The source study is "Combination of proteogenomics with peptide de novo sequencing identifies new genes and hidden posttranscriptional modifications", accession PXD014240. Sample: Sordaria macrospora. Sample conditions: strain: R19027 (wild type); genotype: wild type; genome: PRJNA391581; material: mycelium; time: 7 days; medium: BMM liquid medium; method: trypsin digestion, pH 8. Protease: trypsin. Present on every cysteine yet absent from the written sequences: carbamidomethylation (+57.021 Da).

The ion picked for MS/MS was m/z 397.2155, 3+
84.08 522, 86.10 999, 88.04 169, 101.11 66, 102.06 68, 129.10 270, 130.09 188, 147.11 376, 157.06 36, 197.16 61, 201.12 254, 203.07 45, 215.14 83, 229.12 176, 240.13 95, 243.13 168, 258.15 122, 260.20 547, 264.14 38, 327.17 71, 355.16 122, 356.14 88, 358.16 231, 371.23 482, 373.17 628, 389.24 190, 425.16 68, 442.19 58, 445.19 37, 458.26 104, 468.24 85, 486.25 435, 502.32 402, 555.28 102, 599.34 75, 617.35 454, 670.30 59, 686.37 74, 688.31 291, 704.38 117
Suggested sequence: KEDLSDLEIK
How sure: high, 99%
Error: +0.7 ppm
Explained intensity: 96%
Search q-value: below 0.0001
Measured neutral mass: 1188.625 Da
Residues the ladder does not order: K1-E2
Explained peaks:
84.08,imm(K-NH3)
86.10,imm(L/I)
88.04,imm(D)
101.11,a1
102.06,imm(E)
129.10,y1-H2O
130.09,y1-NH3
147.11,y1
201.12,int(LS)
203.07,int(SD)
215.14,int(LE-CO)
229.12,int(DL)
240.13,b2-H2O
243.13,int(LE)
258.15,b2
260.20,y2
355.16,b3-H2O
356.14,b3-NH3
358.16,int(EDL)
371.23,y3-H2O
373.17,b3
389.24,y3
445.19,int(EDLS)
458.26,a4
468.24,b4-H2O
486.25,b4
502.32,y4
555.28,b5-H2O
599.34,y5-H2O
617.35,y5
670.30,b6-H2O
686.37,y6-H2O
688.31,b6
704.38,y6